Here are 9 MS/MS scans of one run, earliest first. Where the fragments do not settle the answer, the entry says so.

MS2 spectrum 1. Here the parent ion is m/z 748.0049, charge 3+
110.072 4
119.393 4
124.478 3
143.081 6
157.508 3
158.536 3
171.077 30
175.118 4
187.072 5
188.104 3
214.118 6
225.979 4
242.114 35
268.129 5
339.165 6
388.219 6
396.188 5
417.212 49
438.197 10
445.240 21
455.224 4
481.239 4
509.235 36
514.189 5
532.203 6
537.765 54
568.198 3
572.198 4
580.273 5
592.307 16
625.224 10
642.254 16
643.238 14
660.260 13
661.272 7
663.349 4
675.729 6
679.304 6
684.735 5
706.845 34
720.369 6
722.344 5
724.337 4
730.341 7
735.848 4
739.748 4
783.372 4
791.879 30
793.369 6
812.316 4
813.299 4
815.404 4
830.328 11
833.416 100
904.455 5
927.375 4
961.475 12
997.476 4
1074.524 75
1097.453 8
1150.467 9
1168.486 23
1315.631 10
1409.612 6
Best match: GESGNSGAP(ox)GPP(ox)GAP(ox)GAP(ox)GAFGPSGK
Confidence: favoured
Peaks accounted for:
388.219 → y4
445.240 → y5
592.307 → y6
663.349 → y7
720.369 → y8
833.416 → y9
417.212 → y9 2+
904.455 → y10
961.475 → y11
481.239 → y11 2+
1074.524 → y12
537.765 → y12 2+
1315.631 → y15
706.845 → y16 2+
791.879 → y18 2+
187.072 → b2
532.203 → b6
660.260 → b8
830.328 → b10
927.375 → b11
1097.453 → b13
1168.486 → b14
214.118 → y5-H2O 2+
815.404 → y9-H2O
783.372 → y18-NH3 2+
514.189 → b6-H2O
572.198 → b7-NH3
642.254 → b8-H2O
643.238 → b8-NH3
812.316 → b10-H2O
813.299 → b10-NH3
1150.467 → b14-H2O
143.081 → internal P(ox)G-CO
171.077 → internal P(ox)G
242.114 → internal GAP(ox)
268.129 → internal P(ox)GP
339.165 → internal AP(ox)GP
438.197 → internal P(ox)GPP(ox)G
509.235 → internal P(ox)GPP(ox)GA

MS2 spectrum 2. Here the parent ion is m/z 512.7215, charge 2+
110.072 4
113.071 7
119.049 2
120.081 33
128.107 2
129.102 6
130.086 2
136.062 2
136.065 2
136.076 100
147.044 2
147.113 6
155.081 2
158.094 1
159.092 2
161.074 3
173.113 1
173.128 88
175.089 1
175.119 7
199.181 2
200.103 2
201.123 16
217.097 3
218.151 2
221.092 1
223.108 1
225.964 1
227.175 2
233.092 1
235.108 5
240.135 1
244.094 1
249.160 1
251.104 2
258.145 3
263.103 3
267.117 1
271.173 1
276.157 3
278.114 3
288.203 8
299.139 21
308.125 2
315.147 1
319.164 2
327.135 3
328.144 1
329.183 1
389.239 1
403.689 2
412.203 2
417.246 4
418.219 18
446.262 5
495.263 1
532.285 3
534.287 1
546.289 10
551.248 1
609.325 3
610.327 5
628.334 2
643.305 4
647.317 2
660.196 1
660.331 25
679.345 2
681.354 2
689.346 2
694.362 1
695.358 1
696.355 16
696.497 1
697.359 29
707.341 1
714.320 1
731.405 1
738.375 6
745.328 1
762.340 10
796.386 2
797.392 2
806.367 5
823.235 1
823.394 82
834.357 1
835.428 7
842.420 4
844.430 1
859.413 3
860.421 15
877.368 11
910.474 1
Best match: FDDDWQAK
Confidence: probable
Mods: none
Theoretical neutral mass: 1023.4298 Da
Error: -1.3 ppm
Termini: one end was not made by the enzyme
Order not shown by the fragments: W5-Q6
Peaks accounted for:
147.113 → y1
218.151 → y2
532.285 → y4
647.317 → y5
762.340 → y6
877.368 → y7
263.103 → b2
129.102 → y1-H2O
130.086 → y1-NH3
201.123 → y2-NH3
329.183 → y3-NH3
235.108 → a2
120.081 → F immonium
159.092 → W immonium

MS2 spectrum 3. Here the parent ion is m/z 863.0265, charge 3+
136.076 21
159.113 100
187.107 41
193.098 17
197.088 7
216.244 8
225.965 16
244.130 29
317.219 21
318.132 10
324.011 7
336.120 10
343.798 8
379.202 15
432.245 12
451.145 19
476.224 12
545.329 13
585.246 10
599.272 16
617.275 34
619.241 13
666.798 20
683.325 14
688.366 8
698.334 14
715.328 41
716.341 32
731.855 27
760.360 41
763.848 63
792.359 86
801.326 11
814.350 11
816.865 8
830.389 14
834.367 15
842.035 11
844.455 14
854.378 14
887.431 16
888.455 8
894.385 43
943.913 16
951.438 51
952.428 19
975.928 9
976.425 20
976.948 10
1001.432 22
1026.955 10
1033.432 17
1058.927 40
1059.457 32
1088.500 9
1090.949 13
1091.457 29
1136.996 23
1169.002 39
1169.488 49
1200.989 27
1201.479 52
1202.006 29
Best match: SVGYDDYGM(ox)GPPPM(diox)HPGGYGTMPR
Confidence: outside chance
Other possibilities: SVGYDDYGM(ox)GPPPMHPGGYGTM(diox)PR (outside chance); SVGYDDYGMGPPPM(diox)HPGGYGTM(ox)PR (outside chance)
Peaks accounted for under the best match:
666.798 → y12 2+
715.328 → y13 2+
763.848 → y14 2+
792.359 → y15 2+
894.385 → y17 2+
975.928 → y18 2+
1033.432 → y19 2+
1090.949 → y20 2+
1200.989 → y22 2+
187.107 → b2
244.130 → b3
1001.432 → y19-CH4SO 2+
619.241 → b6-H2O
159.113 → a2
336.120 → internal GYD
451.145 → internal GYDD
136.076 → Y immonium
976.425 → y18 2+ isotope
1091.457 → y20 2+ isotope

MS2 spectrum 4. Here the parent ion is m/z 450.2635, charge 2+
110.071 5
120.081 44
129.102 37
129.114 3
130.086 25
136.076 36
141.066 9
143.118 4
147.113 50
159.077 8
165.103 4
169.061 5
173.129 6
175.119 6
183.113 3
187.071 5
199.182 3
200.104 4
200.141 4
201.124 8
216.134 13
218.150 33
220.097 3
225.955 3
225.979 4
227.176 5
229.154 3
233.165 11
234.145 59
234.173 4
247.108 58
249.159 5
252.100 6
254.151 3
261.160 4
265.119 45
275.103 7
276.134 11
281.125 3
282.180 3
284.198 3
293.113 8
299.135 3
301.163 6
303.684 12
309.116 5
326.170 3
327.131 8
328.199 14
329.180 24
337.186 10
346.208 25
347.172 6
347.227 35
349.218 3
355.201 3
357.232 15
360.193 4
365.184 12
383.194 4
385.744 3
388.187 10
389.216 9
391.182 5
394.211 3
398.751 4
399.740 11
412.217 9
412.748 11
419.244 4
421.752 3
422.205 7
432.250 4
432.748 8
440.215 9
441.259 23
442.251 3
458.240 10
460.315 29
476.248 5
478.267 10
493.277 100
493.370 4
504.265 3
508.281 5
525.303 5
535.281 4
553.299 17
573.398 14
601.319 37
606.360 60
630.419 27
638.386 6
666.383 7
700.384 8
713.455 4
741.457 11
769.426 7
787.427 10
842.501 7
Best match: GET(-h2o)GLLLSK
Confidence: probable
Mods: dehydration on T3
Theoretical neutral mass: 898.5124 Da
Error: +0.1 ppm
Order not shown by the fragments: none
Peaks accounted for:
147.113 → y1
234.145 → y2
347.227 → y3
460.315 → y4
573.398 → y5
630.419 → y6
713.455 → y7
357.232 → y7 2+
842.501 → y8
421.752 → y8 2+
187.071 → b2
327.131 → b4
440.215 → b5
553.299 → b6
666.383 → b7
129.102 → y1-H2O
130.086 → y1-NH3
216.134 → y2-H2O
412.748 → y8-H2O 2+
169.061 → b2-H2O
252.100 → b3-H2O
309.116 → b4-H2O
422.205 → b5-H2O
159.077 → a2
299.135 → a4
412.217 → a5
525.303 → a6
638.386 → a7
441.259 → precursor-H2O 2+
254.151 → internal T(-h2o)GL
284.198 → internal GLL
383.194 → internal ET(-h2o)GL

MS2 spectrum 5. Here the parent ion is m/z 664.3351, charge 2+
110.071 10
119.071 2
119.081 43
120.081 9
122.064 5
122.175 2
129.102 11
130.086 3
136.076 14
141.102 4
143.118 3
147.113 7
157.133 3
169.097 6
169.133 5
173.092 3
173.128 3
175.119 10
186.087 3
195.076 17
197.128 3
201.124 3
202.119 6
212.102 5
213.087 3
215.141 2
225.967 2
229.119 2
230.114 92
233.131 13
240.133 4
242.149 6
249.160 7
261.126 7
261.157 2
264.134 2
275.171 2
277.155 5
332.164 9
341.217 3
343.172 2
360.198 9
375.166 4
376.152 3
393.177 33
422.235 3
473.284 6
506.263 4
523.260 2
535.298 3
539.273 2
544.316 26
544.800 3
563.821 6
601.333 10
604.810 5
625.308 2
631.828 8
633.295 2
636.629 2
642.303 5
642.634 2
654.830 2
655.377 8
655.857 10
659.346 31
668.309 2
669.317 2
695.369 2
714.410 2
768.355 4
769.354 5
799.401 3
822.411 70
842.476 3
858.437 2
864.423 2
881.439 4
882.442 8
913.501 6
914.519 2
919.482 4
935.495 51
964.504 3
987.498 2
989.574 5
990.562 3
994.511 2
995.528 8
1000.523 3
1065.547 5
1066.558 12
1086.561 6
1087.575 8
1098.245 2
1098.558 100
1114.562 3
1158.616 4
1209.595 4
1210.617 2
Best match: TQYLYDALGQR
Confidence: secure
Mods: none
Theoretical neutral mass: 1326.6568 Da
Error: -0.9 ppm
Termini: one end was not made by the enzyme
Order not shown by the fragments: T1-Q2, G9-Q10
Peaks accounted for:
175.119 → y1
360.198 → y3
473.284 → y4
544.316 → y5
659.346 → y6
822.411 → y7
935.495 → y8
1098.558 → y9
230.114 → b2
393.177 → b3
506.263 → b4
343.172 → y3-NH3
1209.595 → y10-NH3
604.810 → y10-H2O 2+
212.102 → b2-H2O
213.087 → b2-NH3
375.166 → b3-H2O
376.152 → b3-NH3
202.119 → a2
186.087 → internal GQ
242.149 → internal ALG
249.160 → internal YL-CO
277.155 → internal YL
136.076 → Y immonium

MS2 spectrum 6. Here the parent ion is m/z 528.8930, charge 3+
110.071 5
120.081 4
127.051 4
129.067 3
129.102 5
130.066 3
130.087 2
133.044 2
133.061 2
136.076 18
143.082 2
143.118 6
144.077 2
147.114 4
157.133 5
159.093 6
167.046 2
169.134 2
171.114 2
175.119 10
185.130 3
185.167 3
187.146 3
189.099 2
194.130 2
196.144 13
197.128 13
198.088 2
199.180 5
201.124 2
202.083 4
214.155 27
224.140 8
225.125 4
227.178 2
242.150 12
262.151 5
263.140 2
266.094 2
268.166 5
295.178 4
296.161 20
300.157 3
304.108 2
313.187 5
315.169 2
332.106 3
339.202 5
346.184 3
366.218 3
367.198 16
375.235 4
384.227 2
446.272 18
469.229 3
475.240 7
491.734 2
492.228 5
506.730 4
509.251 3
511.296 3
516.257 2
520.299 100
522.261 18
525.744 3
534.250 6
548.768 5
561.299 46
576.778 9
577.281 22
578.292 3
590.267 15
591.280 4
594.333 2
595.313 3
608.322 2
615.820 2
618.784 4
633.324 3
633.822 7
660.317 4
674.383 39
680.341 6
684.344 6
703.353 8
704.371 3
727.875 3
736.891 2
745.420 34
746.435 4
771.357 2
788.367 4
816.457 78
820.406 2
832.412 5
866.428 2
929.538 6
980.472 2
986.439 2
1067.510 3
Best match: (cam)-NC(cam)WSNYLDYHR
Confidence: outside chance
Peaks accounted for:
175.119 → y1
475.240 → y3
590.267 → y4
703.353 → y5
866.428 → y6
980.472 → y7
1067.510 → y8
534.250 → y8 2+
332.106 → b2
525.744 → y8-NH3 2+
618.784 → y9-NH3 2+
144.077 → a1
304.108 → a2
110.071 → H immonium
133.044 → C(cam) immonium
136.076 → Y immonium
159.093 → W immonium

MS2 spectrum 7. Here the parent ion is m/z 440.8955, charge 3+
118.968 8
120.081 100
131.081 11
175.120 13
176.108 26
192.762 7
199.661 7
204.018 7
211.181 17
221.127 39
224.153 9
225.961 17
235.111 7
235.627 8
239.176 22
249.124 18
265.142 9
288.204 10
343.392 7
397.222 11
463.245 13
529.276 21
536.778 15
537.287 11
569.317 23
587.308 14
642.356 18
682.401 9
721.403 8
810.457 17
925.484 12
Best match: FTFDQLSH(cam)LR
Confidence: favoured
Peaks accounted for:
175.120 → y1
288.204 → y2
569.317 → y4
682.401 → y5
810.457 → y6
925.484 → y7
463.245 → y7 2+
536.778 → y8 2+
587.308 → y9 2+
249.124 → b2
397.222 → y6-NH3 2+
221.127 → a2
120.081 → F immonium

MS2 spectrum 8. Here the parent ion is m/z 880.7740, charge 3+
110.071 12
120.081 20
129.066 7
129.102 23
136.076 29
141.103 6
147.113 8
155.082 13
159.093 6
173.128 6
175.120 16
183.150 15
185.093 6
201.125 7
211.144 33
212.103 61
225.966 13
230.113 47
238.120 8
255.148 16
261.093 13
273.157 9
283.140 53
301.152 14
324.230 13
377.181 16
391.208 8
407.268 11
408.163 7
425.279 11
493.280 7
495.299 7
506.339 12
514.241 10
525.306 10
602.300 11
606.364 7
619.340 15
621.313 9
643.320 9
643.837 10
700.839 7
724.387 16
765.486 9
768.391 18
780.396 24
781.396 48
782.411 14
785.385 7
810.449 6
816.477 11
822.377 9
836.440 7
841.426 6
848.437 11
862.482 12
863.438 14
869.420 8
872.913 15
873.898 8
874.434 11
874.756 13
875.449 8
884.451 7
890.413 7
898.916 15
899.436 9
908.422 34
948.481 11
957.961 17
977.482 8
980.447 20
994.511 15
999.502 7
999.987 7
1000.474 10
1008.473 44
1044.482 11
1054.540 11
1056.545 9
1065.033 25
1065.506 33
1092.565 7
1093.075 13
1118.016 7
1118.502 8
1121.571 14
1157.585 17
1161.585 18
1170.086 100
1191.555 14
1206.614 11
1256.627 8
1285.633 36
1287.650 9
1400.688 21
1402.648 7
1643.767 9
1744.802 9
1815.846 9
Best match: GATAPLITVATNEN(deam)GAYNVGPLHSDR as its M+1 isotope
Confidence: probable
Mods: deamidation on N14
Theoretical neutral mass: 2638.2987 Da
Order not shown by the fragments: G1-A2, N12-E13, G15-A16, N18-V19, P21-L22, S24-D25
Peaks accounted for:
175.120 → y1
377.181 → y3
514.241 → y4
724.387 → y6
781.396 → y7
391.208 → y7 2+
994.511 → y9
1157.585 → y10
1285.633 → y12
643.320 → y12 2+
1400.688 → y13
700.839 → y13 2+
1643.767 → y15
822.377 → y15 2+
1744.802 → y16
872.913 → y16 2+
1815.846 → y17
908.422 → y17 2+
957.961 → y18 2+
1008.473 → y19 2+
1065.033 → y20 2+
1121.571 → y21 2+
1170.086 → y22 2+
129.066 → b2
230.113 → b3
301.152 → b4
863.438 → y8-NH3
977.482 → y9-NH3
999.987 → y19-NH3 2+
1161.585 → y22-NH3 2+
212.103 → b3-H2O
283.140 → b4-H2O
493.280 → b6-H2O
606.364 → b7-H2O
273.157 → a4
874.434 → precursor-H2O 3+
874.756 → precursor-NH3 3+
155.082 → internal GP
173.128 → internal TV-CO
183.150 → internal PL-CO
201.125 → internal TV
211.144 → internal PL
324.230 → internal PLI
425.279 → internal PLIT
110.071 → H immonium
136.076 → Y immonium

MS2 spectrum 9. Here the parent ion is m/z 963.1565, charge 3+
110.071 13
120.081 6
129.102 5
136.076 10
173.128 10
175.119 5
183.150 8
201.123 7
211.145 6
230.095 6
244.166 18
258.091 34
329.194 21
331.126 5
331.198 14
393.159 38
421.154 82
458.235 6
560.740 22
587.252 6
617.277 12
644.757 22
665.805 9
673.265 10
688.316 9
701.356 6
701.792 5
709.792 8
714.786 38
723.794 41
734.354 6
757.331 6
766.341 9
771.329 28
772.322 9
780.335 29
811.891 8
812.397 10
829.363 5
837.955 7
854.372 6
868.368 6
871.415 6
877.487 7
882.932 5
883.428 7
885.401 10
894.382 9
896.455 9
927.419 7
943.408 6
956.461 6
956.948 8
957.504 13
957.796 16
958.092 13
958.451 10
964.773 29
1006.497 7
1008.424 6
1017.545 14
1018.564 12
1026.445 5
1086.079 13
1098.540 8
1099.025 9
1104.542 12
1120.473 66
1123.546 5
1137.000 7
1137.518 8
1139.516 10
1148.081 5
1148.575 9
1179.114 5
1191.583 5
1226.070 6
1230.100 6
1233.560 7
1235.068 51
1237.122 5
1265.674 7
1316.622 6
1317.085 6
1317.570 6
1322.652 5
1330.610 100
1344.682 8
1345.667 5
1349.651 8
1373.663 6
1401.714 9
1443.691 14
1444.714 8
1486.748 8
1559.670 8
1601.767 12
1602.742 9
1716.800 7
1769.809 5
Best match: SISQDWHGFRPPVDAAFVGQVYVSPK
Confidence: probable
Mods: none
Theoretical neutral mass: 2886.4453 Da
Error: +0.8 ppm
Order not shown by the fragments: S1-I2, S3-D5, G8-D14, V18-Q20, V21-V23, P25-K26
Peaks accounted for:
244.166 → y2
331.198 → y3
1017.545 → y19 2+
1086.079 → y20 2+
1179.114 → y21 2+
896.455 → y24 3+
201.123 → b2
854.372 → b7
811.891 → b14 2+
882.932 → b16 2+
956.461 → b17 2+
1098.540 → b20 2+
1322.652 → b24 2+
129.102 → y1-H2O
894.382 → b8-NH3
173.128 → a2
110.071 → H immonium
120.081 → F immonium
136.076 → Y immonium
812.397 → b14 2+ isotope
883.428 → b16 2+ isotope

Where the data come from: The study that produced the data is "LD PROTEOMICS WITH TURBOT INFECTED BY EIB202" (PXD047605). Taxon: Scophthalmus maximus. Recorded for this sample: material: liver lipid droplets; time: 48 hours post-injection; treatment: PBS injection (control). Protease used: trypsin. Instrument used: Q Exactive HF. Fragmentation used: HCD.